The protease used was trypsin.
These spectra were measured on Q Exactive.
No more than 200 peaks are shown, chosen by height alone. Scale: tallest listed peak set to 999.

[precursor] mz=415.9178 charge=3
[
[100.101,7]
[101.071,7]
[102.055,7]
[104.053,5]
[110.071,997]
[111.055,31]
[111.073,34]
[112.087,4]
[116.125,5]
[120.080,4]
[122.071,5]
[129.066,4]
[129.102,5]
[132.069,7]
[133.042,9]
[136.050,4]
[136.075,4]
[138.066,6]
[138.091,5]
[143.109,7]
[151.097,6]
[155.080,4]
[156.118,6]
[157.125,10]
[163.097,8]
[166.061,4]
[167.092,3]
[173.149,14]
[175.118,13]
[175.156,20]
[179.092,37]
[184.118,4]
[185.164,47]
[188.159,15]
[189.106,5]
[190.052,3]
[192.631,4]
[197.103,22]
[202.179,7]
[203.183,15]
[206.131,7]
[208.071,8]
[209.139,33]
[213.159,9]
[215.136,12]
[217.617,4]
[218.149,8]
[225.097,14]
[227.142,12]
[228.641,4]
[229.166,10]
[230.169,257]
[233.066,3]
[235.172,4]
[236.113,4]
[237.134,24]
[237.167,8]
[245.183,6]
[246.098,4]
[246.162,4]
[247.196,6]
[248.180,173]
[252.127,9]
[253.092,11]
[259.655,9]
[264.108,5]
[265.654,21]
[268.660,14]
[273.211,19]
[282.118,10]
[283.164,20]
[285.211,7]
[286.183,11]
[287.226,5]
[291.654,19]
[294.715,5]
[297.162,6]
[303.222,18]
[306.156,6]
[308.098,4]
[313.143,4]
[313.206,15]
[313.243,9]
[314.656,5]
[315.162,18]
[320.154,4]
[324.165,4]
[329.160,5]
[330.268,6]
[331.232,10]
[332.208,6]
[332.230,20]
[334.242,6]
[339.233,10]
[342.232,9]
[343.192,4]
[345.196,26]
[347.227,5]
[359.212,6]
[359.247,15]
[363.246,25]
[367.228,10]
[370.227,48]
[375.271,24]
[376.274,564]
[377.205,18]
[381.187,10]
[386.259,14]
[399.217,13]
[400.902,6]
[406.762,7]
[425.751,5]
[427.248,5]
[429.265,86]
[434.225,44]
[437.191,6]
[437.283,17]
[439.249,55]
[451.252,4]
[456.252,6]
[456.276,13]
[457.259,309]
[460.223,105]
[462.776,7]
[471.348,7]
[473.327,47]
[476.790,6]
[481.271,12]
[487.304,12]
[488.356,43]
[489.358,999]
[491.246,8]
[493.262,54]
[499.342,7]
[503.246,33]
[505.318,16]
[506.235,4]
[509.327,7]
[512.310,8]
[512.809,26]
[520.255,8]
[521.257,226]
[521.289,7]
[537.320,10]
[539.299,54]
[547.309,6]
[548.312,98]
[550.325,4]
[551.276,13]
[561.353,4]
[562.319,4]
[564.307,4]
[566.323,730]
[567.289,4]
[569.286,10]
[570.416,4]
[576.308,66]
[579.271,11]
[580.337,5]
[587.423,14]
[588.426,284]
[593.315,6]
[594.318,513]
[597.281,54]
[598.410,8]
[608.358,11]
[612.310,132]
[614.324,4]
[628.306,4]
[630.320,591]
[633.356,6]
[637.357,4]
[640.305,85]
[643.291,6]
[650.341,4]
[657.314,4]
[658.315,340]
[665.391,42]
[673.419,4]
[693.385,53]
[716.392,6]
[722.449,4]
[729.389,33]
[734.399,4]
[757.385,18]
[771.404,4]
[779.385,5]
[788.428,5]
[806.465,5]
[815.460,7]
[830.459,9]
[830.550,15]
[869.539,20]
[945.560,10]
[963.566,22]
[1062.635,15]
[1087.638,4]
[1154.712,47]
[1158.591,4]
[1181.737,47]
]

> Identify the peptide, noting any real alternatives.
[TMT6plex]-M[Oxidation]GSHVLK[TMT6plex]
Match confidence: high

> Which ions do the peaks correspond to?
104.053 immonium M | 110.071 immonium H | 111.073 immonium H isotope | 185.164 internal-VL-CO | 197.103 internal-SH-CO | 209.139 internal-HV-CO | 213.159 internal-VL | 225.097 internal-SH | 230.169 tag ion | 237.134 internal-HV | 245.183 y2^2 | 264.108 internal-GSH-H2O | 282.118 internal-GSH | 294.715 y3^2 | 306.156 internal-SHV-H2O | 324.165 internal-SHV | 359.247 y1-NH3 | 363.246 y4^2 | 370.227 b2-CH4SO | 376.274 y1 | 377.205 b1 | 381.187 internal-GSHV | 406.762 y5^2 | 434.225 b2 | 457.259 b3-CH4SO | 471.348 y2-H2O | 489.358 y2 | 493.262 a3 | 503.246 b3-H2O | 521.257 b3 | 570.416 y3-H2O | 588.426 y3 | 594.318 b4-CH4SO | 630.320 a4 | 640.305 b4-H2O | 658.315 b4 | 693.385 b5-CH4SO | 729.389 a5 | 757.385 b5 | 806.465 b6-CH4SO | 869.539 y6

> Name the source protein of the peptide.
phosphoenolpyruvate carboxykinase (GTP) (NEMVEDRAFT_v1g166171, A7S417), residues 173 to 179; it is shared, with other genes numbering 3.